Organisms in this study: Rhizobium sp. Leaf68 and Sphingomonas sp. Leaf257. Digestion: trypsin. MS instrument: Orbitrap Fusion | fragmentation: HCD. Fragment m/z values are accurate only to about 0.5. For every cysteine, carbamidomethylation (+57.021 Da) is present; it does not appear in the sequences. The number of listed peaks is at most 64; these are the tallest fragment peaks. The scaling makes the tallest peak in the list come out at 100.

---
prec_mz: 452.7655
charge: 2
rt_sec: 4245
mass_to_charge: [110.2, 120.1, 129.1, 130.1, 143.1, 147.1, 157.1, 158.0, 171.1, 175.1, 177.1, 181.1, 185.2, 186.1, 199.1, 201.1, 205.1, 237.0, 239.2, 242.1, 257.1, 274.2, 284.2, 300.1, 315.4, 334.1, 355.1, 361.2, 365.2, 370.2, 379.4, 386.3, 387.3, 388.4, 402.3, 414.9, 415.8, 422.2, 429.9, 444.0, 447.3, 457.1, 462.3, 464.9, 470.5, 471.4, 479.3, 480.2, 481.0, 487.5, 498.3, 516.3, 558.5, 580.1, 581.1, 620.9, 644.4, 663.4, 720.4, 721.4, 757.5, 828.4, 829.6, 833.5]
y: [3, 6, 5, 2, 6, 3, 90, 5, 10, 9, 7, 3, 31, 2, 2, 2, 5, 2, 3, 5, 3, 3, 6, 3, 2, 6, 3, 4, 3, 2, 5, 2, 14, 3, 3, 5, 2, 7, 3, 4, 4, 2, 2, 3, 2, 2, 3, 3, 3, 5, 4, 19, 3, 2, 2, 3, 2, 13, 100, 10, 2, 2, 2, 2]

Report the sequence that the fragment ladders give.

Precursor at m/z 452.7655 and 2+, hence neutral mass 903.516 Da.

Reading the y ions from the C-terminus, with water plus a proton (19.018) as the start:
y1 175.1: +156.1 = R
y2 274.2: +99.1 = V
y3 387.3: +113.1 = L/I
y4 516.3: +129.0 = E
y5 663.4: +147.1 = F
y6 720.4: +57.0 = G
y7 833.5: +113.1 = L/I
Spacing between the final y ion and MH+: 71.0 = A

Here is the b series, read from the N-terminus and starting from a proton (1.007):
b2 185.2: +184.2 = a gap, perhaps A + L/I, or P + S
b3 242.1: +56.9 = G

Peptide match ALGFELVR; calc. mass 903.518 Da. Caveat: nothing in these steps tells L from I.

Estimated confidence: confident
What each peak is:
175.1 y1+
274.2 y2+
387.3 y3+
516.3 y4+
663.4 y5+
720.4 y6+
833.5 y7+
185.2 b2+
242.1 b3+
370.2 y3-NH3+
498.3 y4-H2O+
157.1 a2+ or y1-H2O+
120.1 F immonium
388.4 y3+ isotope
721.4 y6+ isotope